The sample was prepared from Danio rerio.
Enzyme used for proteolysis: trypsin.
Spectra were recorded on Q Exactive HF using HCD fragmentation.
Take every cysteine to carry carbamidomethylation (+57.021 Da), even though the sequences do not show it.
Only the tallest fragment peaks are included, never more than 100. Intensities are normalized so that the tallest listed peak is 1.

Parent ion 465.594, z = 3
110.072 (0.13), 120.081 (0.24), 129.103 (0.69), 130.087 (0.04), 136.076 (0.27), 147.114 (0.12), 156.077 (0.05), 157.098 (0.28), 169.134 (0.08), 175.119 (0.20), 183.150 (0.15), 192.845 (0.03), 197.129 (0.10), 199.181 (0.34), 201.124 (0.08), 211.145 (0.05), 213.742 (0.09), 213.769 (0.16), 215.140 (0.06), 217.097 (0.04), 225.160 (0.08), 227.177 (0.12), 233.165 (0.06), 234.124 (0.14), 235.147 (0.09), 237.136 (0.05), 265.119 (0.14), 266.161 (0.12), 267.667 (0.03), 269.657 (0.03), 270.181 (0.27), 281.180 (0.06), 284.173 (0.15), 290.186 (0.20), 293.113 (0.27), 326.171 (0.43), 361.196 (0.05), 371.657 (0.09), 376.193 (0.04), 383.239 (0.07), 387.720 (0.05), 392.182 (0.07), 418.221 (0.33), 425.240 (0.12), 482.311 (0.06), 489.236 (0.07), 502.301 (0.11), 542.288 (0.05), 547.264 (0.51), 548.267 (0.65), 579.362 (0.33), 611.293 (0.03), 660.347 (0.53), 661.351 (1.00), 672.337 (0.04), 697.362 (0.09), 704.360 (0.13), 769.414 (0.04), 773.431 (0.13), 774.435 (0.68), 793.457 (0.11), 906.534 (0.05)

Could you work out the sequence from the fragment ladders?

At charge 3+, a precursor m/z of 465.594 gives a neutral mass of 1393.760 Da.

We read the y series from the C-terminus, starting from water plus a proton (19.018):
y1 147.114: +128.096 = K
y2 284.173: +137.059 = H
y3 383.239: +99.066 = V
y4 482.311: +99.072 = V
y5 579.362: +97.051 = P
y7 793.457: +214.095 = maybe D + V; order not shown
y8 906.534: +113.077 = L/I
MH+ - last y ion: 488.23 = a gap (residues unknown)

Series: b; read from: N-terminus; start: a proton (1.007):
b2 293.113: +292.106 = maybe E + Y; order not shown
b3 392.182: +99.069 = V
b4 489.236: +97.054 = P

What the steps support is [292.106 Da]VPL[214.095 Da]PVVHK; they leave the rest open. L = Leu or Ile.

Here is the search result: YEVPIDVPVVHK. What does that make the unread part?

YE accounts for the 292.106 gap (calc. 292.106).
DV accounts for the 214.095 gap (calc. 214.095).
Its calculated mass is 1393.761 Da, and the precursor gives 1393.760.

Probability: 0.99
Peak identities: imm. H (110.072); y1-H2O (129.103); y1-NH3 (130.087); imm. Y (136.076); y1 (147.114); a2 (265.119); y2-H2O (266.161); y2 (284.173); y5^2+ (290.186); b2 (293.113); internal-EVP (326.171); y3 (383.239); b3 (392.182); internal-VPID (425.240); y4 (482.311); b4 (489.236); y9^2+ (502.301); y5 (579.362); y7 (793.457); y8 (906.534)